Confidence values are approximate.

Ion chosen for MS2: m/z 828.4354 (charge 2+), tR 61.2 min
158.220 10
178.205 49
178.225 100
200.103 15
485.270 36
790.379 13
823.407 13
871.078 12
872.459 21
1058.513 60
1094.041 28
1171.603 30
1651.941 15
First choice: LEK[GG]IGEGTYGTVFK
Reliability: 0.60
Could also be: another sequence or form - 0.40
Neutral mass: 1654.856 Da
Marked peaks:
| m/z | ion |
|---|---|
| 872.459 | y8 |
| 1058.513 | y10 |
| 1171.603 | y11 |
| 485.270 | b3 |

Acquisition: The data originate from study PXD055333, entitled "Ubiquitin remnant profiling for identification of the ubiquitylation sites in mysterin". Organism: Homo sapiens. Experimental condition: strain: HEK293T; material: cells; genotype: mysterin ATPase mutant (K2426A/K2775A) overexpression; extract: K-ε-GG ubiquitin remnant peptide enrichment. Digestion was done with trypsin. MS2 spectra: HCD, acquired on Orbitrap Fusion Lumos.